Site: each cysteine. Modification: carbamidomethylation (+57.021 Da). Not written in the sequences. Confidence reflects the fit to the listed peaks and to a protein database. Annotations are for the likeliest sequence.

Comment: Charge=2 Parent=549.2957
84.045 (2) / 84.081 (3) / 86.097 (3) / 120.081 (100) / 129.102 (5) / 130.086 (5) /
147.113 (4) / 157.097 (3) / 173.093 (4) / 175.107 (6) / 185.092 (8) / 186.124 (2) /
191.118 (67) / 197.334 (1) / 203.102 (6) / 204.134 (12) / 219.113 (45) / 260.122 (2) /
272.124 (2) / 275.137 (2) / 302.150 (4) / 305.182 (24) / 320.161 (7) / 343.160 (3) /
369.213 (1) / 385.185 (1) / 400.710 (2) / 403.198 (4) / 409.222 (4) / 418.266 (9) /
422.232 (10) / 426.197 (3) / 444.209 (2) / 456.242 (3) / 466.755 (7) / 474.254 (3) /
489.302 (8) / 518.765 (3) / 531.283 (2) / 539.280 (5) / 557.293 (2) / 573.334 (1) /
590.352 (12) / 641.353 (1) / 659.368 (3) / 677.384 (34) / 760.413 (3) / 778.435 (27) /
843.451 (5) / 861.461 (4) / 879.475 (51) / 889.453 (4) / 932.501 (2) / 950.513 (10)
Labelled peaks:
120.081  immonium F
191.118  a2+
879.475  y9+
219.113  b2+
677.384  y7+
778.435  y8+
305.182  y3+
204.134  y2+
590.352  y6+
950.513  y10+
418.266  y4+
489.302  y5+
185.092  internal TT-H2O
320.161  b3+
466.755  y10-H2O++
203.102  internal TT
175.107  internal TT-CO
130.086  y1-NH3+
129.102  y1-H2O+
147.113  y1+
403.198  b4-H2O+
302.150  b3-H2O+
173.093  internal AT
861.461  y9-H2O+
84.081  immonium K-NH3
760.413  y8-H2O+
86.097  immonium L/I
659.368  y7-H2O+
186.124  y2-H2O+
932.501  y10-H2O+
260.122  internal STA
Ranking:
* FATTSTALTGK (0.99)
Modifications: none | Calculated mass: 1096.5764 Da | Intensity explained: 88% | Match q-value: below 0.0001 | Source protein: Translin (SMACR_07408, A0A8S8ZIA9) | Measured neutral mass: 1096.577 Da

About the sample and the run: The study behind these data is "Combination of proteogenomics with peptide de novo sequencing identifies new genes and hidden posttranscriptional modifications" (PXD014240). Sample from Sordaria macrospora. Sample details: strain: R19027 (wild type); genotype: wild type; genome: PRJNA391581; material: mycelium; time: 7 days; medium: BMM liquid medium; method: trypsin digestion, pH 8. Enzyme: trypsin.